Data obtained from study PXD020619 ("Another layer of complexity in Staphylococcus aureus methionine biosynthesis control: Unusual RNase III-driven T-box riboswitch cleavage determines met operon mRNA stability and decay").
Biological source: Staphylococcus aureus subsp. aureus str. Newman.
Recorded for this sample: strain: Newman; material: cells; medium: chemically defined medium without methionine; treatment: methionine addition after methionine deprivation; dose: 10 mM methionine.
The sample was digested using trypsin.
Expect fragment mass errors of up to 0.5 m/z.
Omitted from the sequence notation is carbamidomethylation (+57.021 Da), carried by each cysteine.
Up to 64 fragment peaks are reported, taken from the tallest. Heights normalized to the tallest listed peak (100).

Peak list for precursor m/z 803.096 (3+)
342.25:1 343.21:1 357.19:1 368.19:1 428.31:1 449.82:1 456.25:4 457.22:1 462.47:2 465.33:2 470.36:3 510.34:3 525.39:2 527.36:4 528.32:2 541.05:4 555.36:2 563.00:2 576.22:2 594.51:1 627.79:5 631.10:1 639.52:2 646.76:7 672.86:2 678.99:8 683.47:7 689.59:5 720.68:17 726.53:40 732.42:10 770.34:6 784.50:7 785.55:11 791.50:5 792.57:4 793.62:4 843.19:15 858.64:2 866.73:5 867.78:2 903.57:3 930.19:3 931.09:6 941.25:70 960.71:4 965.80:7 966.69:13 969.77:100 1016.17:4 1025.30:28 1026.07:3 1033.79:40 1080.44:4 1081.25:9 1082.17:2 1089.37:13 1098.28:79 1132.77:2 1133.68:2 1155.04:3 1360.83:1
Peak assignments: 470.36 is b4; 510.34 is b5-NH3; 527.36 is b5; 528.32 is b5 M+1; 541.05 is y9^2; 627.79 is y16^3; 678.99 is y11^2; 689.59 is y18^3; 726.53 is y19-H2O^3; 732.42 is y19^3; 843.19 is y14^2; 941.25 is y16^2; 966.69 is y8; 969.77 is y17^2; 1033.79 is y18^2; 1080.44 is y9; 1089.37 is y19-H2O^2 or y19-NH3^2; 1098.28 is y19^2
ID: VIEQGPVTQVFENPQHTVTKR, confident, 99%
PTMs: none | Share of listed intensity explained: 69% | Bonds covered: 8 of 20 | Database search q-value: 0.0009 | Order taken from the database: V1-I2, P6-V7, T8-V10, F11-E12, P14-R21